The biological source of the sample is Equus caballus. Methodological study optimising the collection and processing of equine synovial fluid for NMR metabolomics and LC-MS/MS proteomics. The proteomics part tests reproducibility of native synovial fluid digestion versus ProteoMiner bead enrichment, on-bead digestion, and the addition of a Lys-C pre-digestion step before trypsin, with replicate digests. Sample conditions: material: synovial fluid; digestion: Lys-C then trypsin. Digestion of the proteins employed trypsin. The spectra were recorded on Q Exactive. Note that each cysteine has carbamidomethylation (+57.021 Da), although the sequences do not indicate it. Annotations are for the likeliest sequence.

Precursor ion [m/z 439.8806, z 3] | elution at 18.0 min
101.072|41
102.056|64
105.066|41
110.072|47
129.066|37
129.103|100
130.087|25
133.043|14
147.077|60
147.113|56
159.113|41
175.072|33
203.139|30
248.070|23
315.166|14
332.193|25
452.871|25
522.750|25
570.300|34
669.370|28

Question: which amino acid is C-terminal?
K, lysine.

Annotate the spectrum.
147.113	y1 +K
332.193	y3 +QG
570.300	y5 +TH
669.370	y6 +V
522.750	y9²⁺ +SCQ
175.072	b2 +SS
129.103	y1-H2O
130.087	y1-NH3
315.166	y3-NH3
147.077	a2
248.070	internal SC
101.072	immonium Q
110.072	immonium H
133.043	immonium C(cam)

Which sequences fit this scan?
SSVSCQVTHQGK
P(correct): 0.99

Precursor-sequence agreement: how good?
m/z (calc) = 439.8787; error = +4.3 ppm.